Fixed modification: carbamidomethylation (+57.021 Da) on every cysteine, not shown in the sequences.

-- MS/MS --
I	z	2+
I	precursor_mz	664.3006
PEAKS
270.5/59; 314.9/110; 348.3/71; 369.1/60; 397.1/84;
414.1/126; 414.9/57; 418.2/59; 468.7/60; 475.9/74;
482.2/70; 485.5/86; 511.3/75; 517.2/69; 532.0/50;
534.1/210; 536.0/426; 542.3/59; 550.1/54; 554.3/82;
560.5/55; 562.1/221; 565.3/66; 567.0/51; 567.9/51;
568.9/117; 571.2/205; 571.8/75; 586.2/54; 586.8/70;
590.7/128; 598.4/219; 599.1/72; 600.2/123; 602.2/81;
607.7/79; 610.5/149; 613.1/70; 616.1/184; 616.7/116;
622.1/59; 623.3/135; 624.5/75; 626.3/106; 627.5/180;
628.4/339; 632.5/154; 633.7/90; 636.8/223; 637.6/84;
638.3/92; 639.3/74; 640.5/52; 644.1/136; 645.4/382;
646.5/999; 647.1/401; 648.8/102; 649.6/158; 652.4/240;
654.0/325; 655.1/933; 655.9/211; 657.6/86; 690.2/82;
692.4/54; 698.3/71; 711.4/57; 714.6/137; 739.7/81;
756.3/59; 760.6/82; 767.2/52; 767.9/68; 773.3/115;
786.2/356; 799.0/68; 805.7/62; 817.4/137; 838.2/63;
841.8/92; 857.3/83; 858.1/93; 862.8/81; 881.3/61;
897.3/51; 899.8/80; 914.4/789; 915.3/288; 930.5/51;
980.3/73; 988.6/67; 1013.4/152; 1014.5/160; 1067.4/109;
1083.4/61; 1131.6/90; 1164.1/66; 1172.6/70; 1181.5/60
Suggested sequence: ADQVGAM(ox)QYSNK
Chance of being right: 99%
Molecular formula: C54H86N16O21S
Error: -0.6 ppm
Matched intensity: 27%
Bonds covered: 9 of 11
Protein: FAD-binding PCMH-type domain-containing protein (KP509_13G096900, A0A8T2TFU7)
Organism: Ceratopteris richardii
Residues whose order the peaks leave open: A1-D2, M7-Q8
Peak annotations:
- y3, 348.3
- y4, 511.3
- y6, 786.2
- y7, 857.3
- y8, 914.4
- y9, 1013.4
- y10²⁺, 571.2
- b3, 314.9
- b4, 414.1
- b6, 542.3
- b8, 817.4
- b9, 980.3
- b10, 1067.4
- b11, 1181.5
- y8-NH3, 897.3
- b4-NH3, 397.1
- precursor-H2O²⁺, 655.1
- y8+i, 915.3

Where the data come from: The origin of the sample is Ceratopteris richardii. The sample: run type: fraction series; material: frond extract; extract: native extract, size exclusion chromatography. The enzyme used for digestion was trypsin. MS used: Orbitrap Fusion. MS2 resolution: low (0.5 m/z tolerance).